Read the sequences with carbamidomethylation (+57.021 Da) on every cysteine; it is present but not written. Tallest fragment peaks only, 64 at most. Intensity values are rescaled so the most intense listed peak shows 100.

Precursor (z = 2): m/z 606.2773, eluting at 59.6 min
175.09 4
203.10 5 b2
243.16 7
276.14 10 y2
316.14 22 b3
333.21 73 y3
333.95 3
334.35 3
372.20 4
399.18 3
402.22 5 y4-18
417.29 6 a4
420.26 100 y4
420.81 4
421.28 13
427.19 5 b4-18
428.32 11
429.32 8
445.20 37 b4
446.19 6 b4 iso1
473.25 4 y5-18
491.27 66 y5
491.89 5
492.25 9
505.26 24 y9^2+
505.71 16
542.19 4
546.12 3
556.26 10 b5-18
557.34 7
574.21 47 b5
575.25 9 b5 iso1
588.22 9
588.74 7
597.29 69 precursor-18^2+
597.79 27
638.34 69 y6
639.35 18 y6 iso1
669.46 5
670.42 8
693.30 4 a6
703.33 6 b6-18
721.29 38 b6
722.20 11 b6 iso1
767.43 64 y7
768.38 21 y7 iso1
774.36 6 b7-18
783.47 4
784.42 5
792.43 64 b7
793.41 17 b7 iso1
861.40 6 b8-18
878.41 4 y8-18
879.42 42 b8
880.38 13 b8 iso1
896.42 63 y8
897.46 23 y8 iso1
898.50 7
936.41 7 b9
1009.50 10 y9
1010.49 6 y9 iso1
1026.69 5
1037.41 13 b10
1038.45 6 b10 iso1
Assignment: SDIEEFASGTR
Conf.: near certain
Other possibilities: none
Chemical formula: C50H78N14O21 | Calculated mass: 1210.5466 Da | Mass error: -5.4 ppm | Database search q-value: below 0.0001 | Protein match: 2-oxoglutarate dehydrogenase, mitochondrial (AB1Y20_005154, A0AB34J521) | Position in protein: 970-980

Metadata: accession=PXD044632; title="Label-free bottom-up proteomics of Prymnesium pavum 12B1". The sample comes from Prymnesium parvum. Recorded for this sample: strain: 12B1; material: lyophilized cell pellet; extract: tryptic peptides (urea/SDS lysate). Protease used: trypsin. The mass spectrometer used was Orbitrap Fusion, with CID as the fragmentation method. Fragment masses are of low resolution, good to about 0.5 m/z.